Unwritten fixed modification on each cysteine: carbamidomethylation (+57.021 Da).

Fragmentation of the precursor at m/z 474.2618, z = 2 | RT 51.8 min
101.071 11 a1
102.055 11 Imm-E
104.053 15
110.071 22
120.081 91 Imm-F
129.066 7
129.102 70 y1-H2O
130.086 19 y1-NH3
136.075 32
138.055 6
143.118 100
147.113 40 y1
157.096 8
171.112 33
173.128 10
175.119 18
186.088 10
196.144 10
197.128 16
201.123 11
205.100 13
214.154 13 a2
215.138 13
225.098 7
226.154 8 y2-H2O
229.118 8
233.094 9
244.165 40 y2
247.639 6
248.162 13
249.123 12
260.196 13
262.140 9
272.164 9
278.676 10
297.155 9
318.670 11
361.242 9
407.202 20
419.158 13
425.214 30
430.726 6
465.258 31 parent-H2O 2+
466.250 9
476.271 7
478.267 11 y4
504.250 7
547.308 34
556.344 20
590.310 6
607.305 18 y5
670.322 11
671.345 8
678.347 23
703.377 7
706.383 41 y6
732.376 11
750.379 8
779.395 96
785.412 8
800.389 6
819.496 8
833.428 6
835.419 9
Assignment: QIVESFPK (firm, 99%)
Elemental formula: C44H70N10O13; Error: -3.5 ppm; Share of listed intensity explained: 34%
Apparently also in the isolation window: AVTMADITK [z=2] - b2 171.112, y2 248.162, y3 361.242, y4 476.271, y5 547.308, y6 678.347, y7 779.395

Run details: Digestion was done with trypsin. Spectra were acquired by HCD fragmentation; the instrument was Orbitrap Exploris 480.